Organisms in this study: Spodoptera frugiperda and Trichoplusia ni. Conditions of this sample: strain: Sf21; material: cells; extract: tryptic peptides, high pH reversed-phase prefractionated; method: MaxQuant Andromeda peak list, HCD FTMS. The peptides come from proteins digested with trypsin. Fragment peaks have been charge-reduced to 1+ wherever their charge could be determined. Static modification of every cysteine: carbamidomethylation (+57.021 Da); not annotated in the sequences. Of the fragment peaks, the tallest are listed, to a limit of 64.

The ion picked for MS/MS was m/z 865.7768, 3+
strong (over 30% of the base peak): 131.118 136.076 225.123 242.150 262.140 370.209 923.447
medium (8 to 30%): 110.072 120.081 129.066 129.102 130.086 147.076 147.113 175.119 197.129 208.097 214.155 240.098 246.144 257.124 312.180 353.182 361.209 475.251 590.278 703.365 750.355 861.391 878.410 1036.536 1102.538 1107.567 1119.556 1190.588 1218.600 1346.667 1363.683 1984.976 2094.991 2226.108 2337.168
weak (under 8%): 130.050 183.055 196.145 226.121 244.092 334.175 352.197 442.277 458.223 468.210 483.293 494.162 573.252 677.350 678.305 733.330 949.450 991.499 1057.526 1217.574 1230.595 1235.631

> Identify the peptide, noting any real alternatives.
LQQIQDAANHLQQAIGYIDNVDK, near certain, 99%

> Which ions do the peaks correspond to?
242.15 is b2, 923.45 is y8, 370.21 is b3, 225.12 is b2-NH3, 262.14 is y2, 136.08 is immonium Y, 475.25 is y4, 590.28 is y5, 214.16 is a2, 147.11 is y1, 353.18 is b3-NH3, 1036.54 is y9, 110.07 is immonium H, 2337.17 is y21-NH3, 129.10 is y1-H2O, 703.37 is y6, 1107.57 is y10, 130.09 is y1-NH3, 1346.67 is y12-NH3, 2226.11 is y20, 1363.68 is y12, 257.12 is int(QQ), 361.21 is y3, 1119.56 is b10, 1984.98 is y18, 1102.54 is b10-NH3, 1218.60 is y11-NH3, 244.09 is int(QD), 334.18 is int(IGY), 573.25 is y5-NH3, 458.22 is y4-NH3, 1235.63 is y11, 483.29 is b4, 352.20 is b3-H2O

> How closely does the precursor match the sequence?
Expected m/z 865.7769; deviation -0.1 ppm.

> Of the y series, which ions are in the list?
y1, y2, y3, y4, y5, y6, y8, y9, y10, y11, y12, y18 and y20.